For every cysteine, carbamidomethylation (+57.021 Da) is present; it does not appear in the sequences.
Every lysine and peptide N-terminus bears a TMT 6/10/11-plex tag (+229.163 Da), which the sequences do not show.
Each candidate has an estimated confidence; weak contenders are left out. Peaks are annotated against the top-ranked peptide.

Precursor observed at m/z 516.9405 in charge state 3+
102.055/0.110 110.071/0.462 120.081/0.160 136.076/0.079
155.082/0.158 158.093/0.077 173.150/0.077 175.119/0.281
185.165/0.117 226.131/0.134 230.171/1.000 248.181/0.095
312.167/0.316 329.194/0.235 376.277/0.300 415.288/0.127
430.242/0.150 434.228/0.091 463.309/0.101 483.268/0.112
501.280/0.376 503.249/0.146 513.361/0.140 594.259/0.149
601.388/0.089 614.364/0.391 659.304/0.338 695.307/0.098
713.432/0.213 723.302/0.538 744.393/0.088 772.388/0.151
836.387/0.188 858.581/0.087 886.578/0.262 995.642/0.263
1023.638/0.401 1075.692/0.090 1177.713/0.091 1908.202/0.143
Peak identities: y(1)+ (175.119), y(3)+ (329.194), y(4)+ (430.242), y(5)+ (501.280), y(6)+ (614.364), y(7)+ (713.432), b(2)+ (434.228), b(3)+ (594.259), b(4)+ (723.302), b(5)+ (836.387), y(1)-NH3+ (158.093), y(3)-NH3+ (312.167), y(5)-H2O+ (483.268), b(4)-CH4SO+ (659.304), b(5)-CH4SO+ (772.388), a(4)+ (695.307), imm(E) (102.055), cleaved tag (230.171)
Putative IDs:
- M(ox)GCEIVIATPGR, 0.99
Molecular formula: C62[13C]4H114N17[15N]O20S2
Monoisotopic mass: 1547.8003 Da
Protein: Probable ATP-dependent RNA helicase DDX23 (DDX23, Q9BUQ8)
Taxon: Homo sapiens
Order taken from the database: M1-G2, P10-G11

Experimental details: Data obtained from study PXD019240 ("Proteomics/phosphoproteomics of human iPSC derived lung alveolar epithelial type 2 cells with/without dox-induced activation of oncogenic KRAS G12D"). Taxon: Homo sapiens. Conditions of this sample: strain: iPSC line with NKX2-1 GFP and SFTPC tdTomato reporters; material: iPSC-derived alveolar epithelial type 2 cells; genotype: doxycycline-inducible KRAS G12D in AAVS1; extract: whole proteome; tmt mix: doxycycline vs vehicle. Proteins were cut into peptides with trypsin. Spectra were acquired on Q Exactive HF-X. Multiply charged fragments may be listed at their singly charged m/z, since the data were charge-deconvoluted.